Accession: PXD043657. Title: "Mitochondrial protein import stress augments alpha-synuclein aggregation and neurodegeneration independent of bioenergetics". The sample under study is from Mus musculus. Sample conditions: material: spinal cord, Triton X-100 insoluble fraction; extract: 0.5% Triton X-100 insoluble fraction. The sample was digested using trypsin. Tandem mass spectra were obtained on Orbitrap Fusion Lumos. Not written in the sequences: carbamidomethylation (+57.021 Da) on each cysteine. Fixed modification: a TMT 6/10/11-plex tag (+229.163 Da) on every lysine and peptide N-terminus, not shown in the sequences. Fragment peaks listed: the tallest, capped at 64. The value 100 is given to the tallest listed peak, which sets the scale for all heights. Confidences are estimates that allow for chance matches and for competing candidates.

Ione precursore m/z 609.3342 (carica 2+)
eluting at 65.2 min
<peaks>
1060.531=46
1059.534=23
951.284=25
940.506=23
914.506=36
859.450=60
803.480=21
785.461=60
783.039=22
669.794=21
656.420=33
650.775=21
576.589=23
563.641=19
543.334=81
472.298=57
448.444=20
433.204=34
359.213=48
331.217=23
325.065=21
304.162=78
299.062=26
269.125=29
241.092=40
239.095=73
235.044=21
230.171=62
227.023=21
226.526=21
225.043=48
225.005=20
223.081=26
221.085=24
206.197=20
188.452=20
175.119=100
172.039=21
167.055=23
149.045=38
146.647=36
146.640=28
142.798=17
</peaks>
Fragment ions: 175.119 -> y1 | 304.162 -> y2 | 433.204 -> y3 | 859.450 -> y7 | 359.213 -> b1 | 472.298 -> b2 | 543.334 -> b3 | 656.420 -> b4 | 785.461 -> b5 | 914.506 -> b6 | 331.217 -> a1 | 230.171 -> tag ion
Plausible peptides:
  ELALEEER (99%)
PTMs: only the fixed ones | Molecular formula: C49[13C]4H89N12[15N]O19 | Precursor error: +3.0 ppm | Explained intensity: 45% | Protein's organism: Mus musculus | Precursor neutral mass: 1216.654 Da | Order not fixed by the main ion series: none